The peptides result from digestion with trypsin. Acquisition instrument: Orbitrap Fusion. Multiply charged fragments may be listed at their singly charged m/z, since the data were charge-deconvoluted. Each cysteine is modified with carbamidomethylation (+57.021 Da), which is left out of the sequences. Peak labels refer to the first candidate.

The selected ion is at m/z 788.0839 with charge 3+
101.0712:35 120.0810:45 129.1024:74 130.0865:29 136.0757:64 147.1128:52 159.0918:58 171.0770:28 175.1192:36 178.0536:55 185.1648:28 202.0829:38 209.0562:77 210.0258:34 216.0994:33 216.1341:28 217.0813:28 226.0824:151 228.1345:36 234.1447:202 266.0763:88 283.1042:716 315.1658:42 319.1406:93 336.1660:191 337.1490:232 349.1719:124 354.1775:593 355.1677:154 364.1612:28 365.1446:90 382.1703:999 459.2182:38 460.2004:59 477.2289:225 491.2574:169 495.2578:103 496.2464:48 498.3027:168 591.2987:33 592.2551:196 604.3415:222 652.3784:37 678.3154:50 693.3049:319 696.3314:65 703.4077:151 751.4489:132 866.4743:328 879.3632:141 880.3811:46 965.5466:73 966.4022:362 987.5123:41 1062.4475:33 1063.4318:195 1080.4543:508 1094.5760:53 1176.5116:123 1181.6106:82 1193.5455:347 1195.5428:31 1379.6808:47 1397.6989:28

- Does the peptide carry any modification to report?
  No, nothing to report.

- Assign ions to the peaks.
  y1 +R 175.1192; y4 +SQT 491.2574; y5 +L 604.3415; y6 +V 703.4077; y7 +Y 866.4743; y8 +V 965.5466; y9 +E 1094.5760; b4 498.3027; b6 +PG 652.3784; b7 +V 751.4489; b13 1397.6989; b2-NH3 2+ 120.0810; b13-H2O 1379.6808; immonium Q 101.0712; immonium Y 136.0757

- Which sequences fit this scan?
  VRIEPGVQSNTSEVYVLSQTR
P(correct): 99%

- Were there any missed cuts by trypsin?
  Total missed: 1 (after R2).

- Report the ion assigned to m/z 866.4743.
  At m/z 866.4743: y7, corresponding to the last 7 residues (YVLSQTR), charge 1+.